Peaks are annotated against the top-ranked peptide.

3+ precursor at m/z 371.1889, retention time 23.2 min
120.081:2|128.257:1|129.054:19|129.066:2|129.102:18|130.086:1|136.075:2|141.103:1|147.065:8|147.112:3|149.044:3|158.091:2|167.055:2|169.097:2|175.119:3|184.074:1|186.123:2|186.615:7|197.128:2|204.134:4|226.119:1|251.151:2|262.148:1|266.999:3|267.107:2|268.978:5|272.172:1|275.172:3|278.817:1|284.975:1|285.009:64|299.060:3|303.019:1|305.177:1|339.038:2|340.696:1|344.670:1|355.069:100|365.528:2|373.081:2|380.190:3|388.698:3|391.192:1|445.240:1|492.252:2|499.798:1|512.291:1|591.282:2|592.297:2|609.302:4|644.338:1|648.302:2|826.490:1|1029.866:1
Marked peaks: {"147.112": "y1", "204.134": "y2", "275.172": "y3", "186.615": "y4(2+)", "251.151": "b2", "380.190": "b3", "226.119": "b4(2+)", "609.302": "b6", "129.102": "y1-H2O", "130.086": "y1-NH3", "186.123": "y2-H2O", "591.282": "b6-H2O"}
Proposed sequence: IHEATGMPAGK
Certainty: fairly high, 90%
Modifications: none | Calculated mass: 1110.5492 Da | Precursor error: -3.9 ppm | Cleavages seen: 8 of 10 | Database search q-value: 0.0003 | From protein: Splicing factor 3A subunit 1 (Sf3a1, G3I142) | Position in protein: 744-754 | Measured neutral mass: 1110.545 Da | Order not fixed by the main ion series: I1-H2, T5-G6

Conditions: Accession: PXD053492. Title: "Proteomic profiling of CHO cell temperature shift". Sample origin: Cricetulus griseus. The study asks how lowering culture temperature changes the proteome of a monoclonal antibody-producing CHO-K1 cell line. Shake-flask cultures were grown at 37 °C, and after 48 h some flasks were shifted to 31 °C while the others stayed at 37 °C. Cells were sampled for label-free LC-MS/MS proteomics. Experimental condition: strain: CHO-K1 (monoclonal antibody producing); material: cells; medium: SFM-II; treatment: temperature shift to 31 °C. Peptides were produced with trypsin as the protease. For these measurements the instrument was Orbitrap Eclipse and fragmentation was done by HCD.